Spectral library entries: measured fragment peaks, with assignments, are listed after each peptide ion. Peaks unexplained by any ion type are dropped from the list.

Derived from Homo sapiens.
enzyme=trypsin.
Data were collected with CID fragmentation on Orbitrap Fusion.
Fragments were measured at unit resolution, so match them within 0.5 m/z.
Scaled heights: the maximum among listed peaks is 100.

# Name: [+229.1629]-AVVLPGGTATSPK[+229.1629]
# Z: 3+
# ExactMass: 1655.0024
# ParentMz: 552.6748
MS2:
- 376.21 [11] "y1"
- 463.09 [9] "b8^2"
- 473.32 [90] "y2"
- 489.38 [54] "b9-H2O^2"
- 498.39 [22] "b9^2"
- 523.04 [11] "y9^2"
- 539.95 [27] "b10-H2O^2"
- 546.67 [68] "precursor-H2O^3"
- 560.37 [18] "y3"
- 561.39 [6] "y3 M+1"
- 583.26 [100] "b11-H2O^2"
- 592.40 [36] "b11^2"
- 612.47 [14] "b4"
- 661.41 [20] "y4"
- 662.47 [6] "y4 M+1"
- 691.43 [21] "b5-H2O"
Estimated confidence: very high

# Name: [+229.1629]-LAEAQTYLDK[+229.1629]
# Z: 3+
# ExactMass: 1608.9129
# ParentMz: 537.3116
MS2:
- 376.23 [21] "y1"
- 377.30 [3] "y1 M+1"
- 384.23 [9] "y4^2"
- 413.37 [7] "b6-H2O^2"
- 422.32 [12] "b6^2"
- 473.33 [2] "y2-H2O"
- 491.32 [54] "y2"
- 492.32 [10] "y2 M+1"
- 494.86 [100] "b7-H2O^2"
- 503.73 [21] "b7^2"
- 531.35 [21] "precursor-H2O^3"
- 560.40 [50] "b8^2"
- 604.41 [39] "y3"
- 605.32 [10] "y3 M+1"
- 617.90 [5] "b9^2"
- 742.42 [8] "b5"
- 767.46 [7] "y4"
- 825.50 [5] "b6-H2O"
- 843.53 [8] "b6"
- 844.49 [3] "b6 M+1"
- 1006.56 [6] "b7"
- 1007.47 [3] "b7 M+1"
Estimated confidence: very high

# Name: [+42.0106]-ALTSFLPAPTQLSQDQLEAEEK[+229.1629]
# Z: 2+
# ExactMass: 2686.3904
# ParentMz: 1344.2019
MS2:
- 397.12 [5] "b4-H2O"
- 544.27 [23] "b5-H2O"
- 545.34 [5] "b5-H2O M+1"
- 562.24 [6] "b5"
- 675.35 [17] "b6"
- 676.38 [7] "b6 M+1"
- 705.40 [7] "y4"
- 834.49 [4] "y5"
- 843.60 [7] "b8"
- 923.12 [6] "y14^2"
- 947.57 [4] "y6"
- 958.71 [4] "y15^2"
- 1007.26 [100] "y16^2"
- 1063.83 [56] "y17^2"
- 1180.93 [22] "y19^2"
- 1190.69 [12] "y8"
- 1191.65 [5] "y8 M+1"
- 1231.31 [23] "y20^2"
- 1282.73 [10] "b12"
- 1287.91 [21] "y21^2"
- 1405.75 [20] "y10"
- 1406.83 [8] "y10 M+1"
- 1518.88 [5] "y11"
- 1646.82 [4] "y12"
- 1844.98 [40] "y14"
- 1845.98 [24] "y14 M+1"
- 1854.00 [4] "b17"
Estimated confidence: very high

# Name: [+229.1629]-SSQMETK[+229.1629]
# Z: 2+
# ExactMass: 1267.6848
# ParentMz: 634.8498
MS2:
- 289.24 [10] "a1"
- 317.27 [21] "b1"
- 376.28 [54] "y1 or a2"
- 404.31 [11] "b2"
- 433.27 [13] "y5^2"
- 477.29 [100] "y2"
- 478.20 [10] "y2 M+1"
- 504.40 [18] "a3"
- 514.34 [10] "b3-H2O"
- 532.28 [34] "b3"
- 588.29 [19] "y3-H2O"
- 606.29 [43] "y3"
- 625.64 [74] "precursor-H2O^2"
- 663.32 [22] "b4"
- 737.44 [38] "y4"
- 738.47 [12] "y4 M+1"
- 792.42 [55] "b5"
- 793.41 [17] "b5 M+1"
- 865.46 [17] "y5"
- 952.49 [28] "y6"
Estimated confidence: very high

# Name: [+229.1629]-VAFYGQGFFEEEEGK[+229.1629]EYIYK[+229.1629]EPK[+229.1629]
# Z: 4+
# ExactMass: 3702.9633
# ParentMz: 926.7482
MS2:
- 376.35 [28] "y1"
- 473.29 [18] "y2"
- 700.03 [23] "y7^2"
- 710.43 [12] "b4"
- 881.76 [68] "b13^2"
- 1035.26 [55] "b20^3"
- 1078.31 [100] "b21^3"
- 1153.70 [16] "b16^2"
Estimated confidence: very high